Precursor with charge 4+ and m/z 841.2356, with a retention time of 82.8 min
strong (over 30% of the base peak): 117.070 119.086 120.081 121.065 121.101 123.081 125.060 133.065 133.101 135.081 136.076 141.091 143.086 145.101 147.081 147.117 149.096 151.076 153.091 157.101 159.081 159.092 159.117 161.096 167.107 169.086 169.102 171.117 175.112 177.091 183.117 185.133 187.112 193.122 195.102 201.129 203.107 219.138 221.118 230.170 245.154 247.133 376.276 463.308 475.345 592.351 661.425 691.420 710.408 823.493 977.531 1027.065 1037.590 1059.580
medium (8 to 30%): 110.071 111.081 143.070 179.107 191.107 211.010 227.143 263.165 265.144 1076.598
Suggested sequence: TSDRLETVILDVTK(+229.16)TESIVAATQWVK(+229.16) (0.60)
Precursor neutral mass: 3360.913 Da
Fragment assignments: y1 (376.276); y2 (475.345); y3 (661.425); b17++ (1059.580); immonium W (159.092); tag ion (230.170)

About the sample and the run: Sampled organism(s): Mus musculus. Conditions of this sample: strain: C57BL/6N; material: small intestine; extract: glycopeptide enriched (ZIC-HILIC); sex: 5 male and 5 female mice plus pooled reference in one TMT set. The digesting enzyme was trypsin. MS instrument: Orbitrap Exploris 240 | fragmentation: HCD.